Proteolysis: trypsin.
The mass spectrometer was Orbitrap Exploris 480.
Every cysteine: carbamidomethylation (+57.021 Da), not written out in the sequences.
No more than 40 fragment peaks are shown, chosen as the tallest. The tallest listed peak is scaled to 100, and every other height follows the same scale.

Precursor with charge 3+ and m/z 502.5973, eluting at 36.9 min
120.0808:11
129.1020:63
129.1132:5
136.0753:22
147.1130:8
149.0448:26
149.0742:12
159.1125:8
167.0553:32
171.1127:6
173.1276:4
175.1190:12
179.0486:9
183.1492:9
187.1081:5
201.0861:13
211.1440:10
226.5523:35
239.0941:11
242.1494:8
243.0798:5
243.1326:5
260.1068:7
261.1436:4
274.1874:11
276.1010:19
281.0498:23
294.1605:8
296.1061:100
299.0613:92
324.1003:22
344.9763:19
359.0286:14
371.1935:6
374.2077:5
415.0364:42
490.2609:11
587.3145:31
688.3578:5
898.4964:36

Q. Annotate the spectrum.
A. {"175.1190": "y1+", "274.1874": "y2+", "490.2609": "y4+", "587.3145": "y5+", "294.1605": "y5++", "688.3578": "y6+", "898.4964": "y8+", "260.1068": "b2+", "243.0798": "b2-NH3+", "129.1132": "R immonium", "136.0753": "Y immonium"}

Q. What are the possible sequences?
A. MQGYKPLTPSEVR - 99%

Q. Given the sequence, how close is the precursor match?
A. The m/z calculates to 502.5975, so the error is -0.5 ppm.

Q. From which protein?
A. Type IV pili twitching motility protein PilT (CBS1_02170, A0AAE5XAE6), residues 38 to 50.

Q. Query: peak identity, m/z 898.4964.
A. m/z 898.4964 corresponds to y8+, i.e. the last 8 residues (PLTPSEVR), charge 1+.